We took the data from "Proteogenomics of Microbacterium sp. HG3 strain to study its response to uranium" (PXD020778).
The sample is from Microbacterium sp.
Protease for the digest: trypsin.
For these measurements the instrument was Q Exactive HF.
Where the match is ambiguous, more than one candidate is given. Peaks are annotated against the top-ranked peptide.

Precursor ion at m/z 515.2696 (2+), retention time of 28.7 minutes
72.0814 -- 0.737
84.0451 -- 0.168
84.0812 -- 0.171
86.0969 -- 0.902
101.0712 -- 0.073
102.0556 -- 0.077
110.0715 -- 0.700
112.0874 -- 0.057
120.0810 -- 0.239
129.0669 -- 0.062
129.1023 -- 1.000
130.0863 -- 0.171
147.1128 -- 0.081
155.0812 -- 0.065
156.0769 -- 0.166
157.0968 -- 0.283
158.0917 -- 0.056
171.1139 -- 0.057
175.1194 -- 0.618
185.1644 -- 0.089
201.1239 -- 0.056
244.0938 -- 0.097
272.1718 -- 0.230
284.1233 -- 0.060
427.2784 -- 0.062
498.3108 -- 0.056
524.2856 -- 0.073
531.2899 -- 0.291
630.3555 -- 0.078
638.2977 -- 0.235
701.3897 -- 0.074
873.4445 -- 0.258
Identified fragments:
72.0814 → imm V
84.0451 → imm E-H2O
101.0712 → AG-CO internal
102.0556 → imm E
112.0874 → imm R-NH3
129.0669 → AG internal
129.1023 → a(2)
157.0968 → b(2)
158.0917 → y(1)-NH3
171.1139 → AV internal
175.1194 → y(1)
244.0938 → GDA internal
531.2899 → y(5)
630.3555 → y(6)
701.3897 → y(7)
873.4445 → y(9)
What it could be:
1. GVGDAVEVAGR (0.99)
Modified residues: none
Monoisotopic mass: 1028.5251 Da
Precursor error: -0.4 ppm
Share of listed intensity explained: 54%
Bonds covered: 5 of 10
Order taken from the database: G1-V2, G3-D4, E7-G10